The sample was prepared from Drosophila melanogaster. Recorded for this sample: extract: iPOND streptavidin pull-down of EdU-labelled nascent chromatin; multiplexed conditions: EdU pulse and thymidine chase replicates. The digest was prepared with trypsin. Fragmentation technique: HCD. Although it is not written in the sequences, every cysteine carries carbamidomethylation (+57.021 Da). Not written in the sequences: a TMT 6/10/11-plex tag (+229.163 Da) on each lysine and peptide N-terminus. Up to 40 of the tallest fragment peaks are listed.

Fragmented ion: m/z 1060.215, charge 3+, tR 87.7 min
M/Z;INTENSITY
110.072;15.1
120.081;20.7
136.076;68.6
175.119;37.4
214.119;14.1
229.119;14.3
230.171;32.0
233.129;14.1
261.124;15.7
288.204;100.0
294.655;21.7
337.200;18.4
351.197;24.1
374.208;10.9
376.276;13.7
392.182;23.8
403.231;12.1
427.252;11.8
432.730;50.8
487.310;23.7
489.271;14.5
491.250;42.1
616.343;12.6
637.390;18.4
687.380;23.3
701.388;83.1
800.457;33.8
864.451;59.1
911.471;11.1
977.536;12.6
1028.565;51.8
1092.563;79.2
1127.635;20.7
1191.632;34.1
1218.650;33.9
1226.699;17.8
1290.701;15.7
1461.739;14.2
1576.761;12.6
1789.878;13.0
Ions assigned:
175.119  y1
288.204  y2
403.231  y3
616.343  y5
687.380  y6
800.457  y7
1218.650  y11
1461.739  y13
1576.761  y14
1789.878  y17
491.250  b2
701.388  b4
864.451  b5
977.536  b6
1092.563  b7
1191.632  b8
1290.701  b9
427.252  b2-CH4SO
637.390  b4-CH4SO
1028.565  b7-CH4SO
1127.635  b8-CH4SO
1226.699  b9-CH4SO
214.119  int. NV
229.119  int. ID
233.129  int. PY-CO
261.124  int. PY
374.208  int. PLY
392.182  int. YID
136.076  imm(Y)
230.171  cleaved tag
Possible peptides:
#1 M[+15.9949]NPLYIDVVVGGVDNEGTPYLANVDLR, 99%
PTMs: oxidation on M1
Calculated mass: 3177.6219 Da
Backbone bonds with an ion: 17 of 26
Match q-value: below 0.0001
Taxon: Drosophila melanogaster
Precursor neutral mass: 3177.623 Da